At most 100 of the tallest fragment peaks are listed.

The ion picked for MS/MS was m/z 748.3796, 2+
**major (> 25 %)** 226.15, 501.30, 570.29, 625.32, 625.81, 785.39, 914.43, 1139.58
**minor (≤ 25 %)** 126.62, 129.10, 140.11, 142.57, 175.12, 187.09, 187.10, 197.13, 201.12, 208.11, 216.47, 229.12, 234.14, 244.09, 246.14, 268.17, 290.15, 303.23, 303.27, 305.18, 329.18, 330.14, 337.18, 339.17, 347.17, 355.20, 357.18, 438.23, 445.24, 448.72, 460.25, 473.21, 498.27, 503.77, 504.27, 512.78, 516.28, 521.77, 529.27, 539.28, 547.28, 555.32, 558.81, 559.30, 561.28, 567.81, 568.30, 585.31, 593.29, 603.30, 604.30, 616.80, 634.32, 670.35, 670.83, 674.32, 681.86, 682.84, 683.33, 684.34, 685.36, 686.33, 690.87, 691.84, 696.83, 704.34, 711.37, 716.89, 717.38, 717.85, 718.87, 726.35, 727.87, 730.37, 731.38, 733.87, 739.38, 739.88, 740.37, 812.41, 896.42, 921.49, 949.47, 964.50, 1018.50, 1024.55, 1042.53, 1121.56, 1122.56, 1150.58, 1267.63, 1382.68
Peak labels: y2 +RD (290.15) | y3 +G (347.17) | y4 +I (460.25) | y5 +S (547.28) | y6 +H (684.34) | y7 +T (785.39) | y8 +E (914.43) | y9 +K (1042.53) | y9++ (521.77) | y10 +P (1139.58) | y10++ (570.29) | y11 +Q (1267.63) | y11++ (634.32) | y12 +D (1382.68) | y12++ (691.84) | b2 +ID (229.12) | b3 +Q (357.18) | b6 +PKE (711.37) | b7 +T (812.41) | b8 +H (949.47) | b12++ (681.86) | y3-NH3 (330.14) | y5-H2O (529.27) | y8-H2O (896.42) | y8-H2O++ (448.72) | y10-H2O (1121.56) | y10-NH3 (1122.56) | y10-H2O++ (561.28) | y11-H2O++ (625.32) | y11-NH3++ (625.81) | y12-H2O++ (682.84) | y12-NH3++ (683.33) | b3-H2O (339.17) | b9-H2O (1018.50) | a2 (201.12) | a3 (329.18) | prec-H2O++ (739.38) | prec-NH3++ (739.88) | int(PK) (226.15) | int(DQ) (244.09) | int(PKE-H2O) (337.18) | int(PKE) (355.20)
First choice: IDQPKETHSIGRD
Conf.: almost certain, 99%
Modifications: none
Chemical formula: C62H102N20O23
Theoretical neutral mass: 1494.7427 Da
Precursor mass error: +1.3 ppm
Bonds covered: 12 of 12
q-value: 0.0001
From protein: Ester hydrolase C11orf54 (C11orf54, Q9H0W9)
Measured neutral mass: 1494.745 Da

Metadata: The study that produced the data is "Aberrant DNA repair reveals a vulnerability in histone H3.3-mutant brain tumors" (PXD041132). Biological source: Homo sapiens. The study asks how pediatric glioma histone H3.3 mutations (K27M, G34R, G34V) affect histone modifications alongside aberrant DNA repair. U2OS cells expressing SNAP-tagged wild-type or mutant H3.3 were extracted, and histone bands were profiled for post-translational modifications by label-free LC-MS/MS, with solvent blanks included. Experimental condition: strain: U2OS; material: cells (histone gel bands from total extract). The protease here was trypsin. Spectra from Q Exactive HF, fragmentation method HCD.